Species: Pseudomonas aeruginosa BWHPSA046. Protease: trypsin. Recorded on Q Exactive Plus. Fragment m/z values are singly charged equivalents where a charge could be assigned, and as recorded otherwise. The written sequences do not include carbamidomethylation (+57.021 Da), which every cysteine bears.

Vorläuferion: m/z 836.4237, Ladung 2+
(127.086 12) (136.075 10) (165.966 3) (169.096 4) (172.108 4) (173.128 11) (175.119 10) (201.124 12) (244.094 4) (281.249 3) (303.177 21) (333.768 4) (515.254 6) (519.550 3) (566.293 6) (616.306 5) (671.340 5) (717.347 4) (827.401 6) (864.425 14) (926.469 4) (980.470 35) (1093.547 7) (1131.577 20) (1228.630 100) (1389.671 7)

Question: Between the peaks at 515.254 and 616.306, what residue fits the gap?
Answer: The step is 101.052; threonine (T) has residue mass 101.048 and matches it.

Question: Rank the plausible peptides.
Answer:
1) SIENPPAVFTTPDQR | 99%

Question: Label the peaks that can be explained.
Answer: 169.10 = internal-PA | 173.13 = a2 | 175.12 = y1 | 201.12 = b2 | 244.09 = internal-EN | 303.18 = y2 | 515.25 = y4 | 566.29 = y10²⁺ | 616.31 = y5 | 717.35 = y6 | 864.43 = y7 | 1131.58 = y10 | 1228.63 = y11

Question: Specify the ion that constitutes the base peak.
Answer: At m/z 1228.630 the ion is y11, which denotes the last 11 residues (PPAVFTTPDQR), charge 1+.

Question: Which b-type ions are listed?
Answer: b2.

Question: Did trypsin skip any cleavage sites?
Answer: There are none.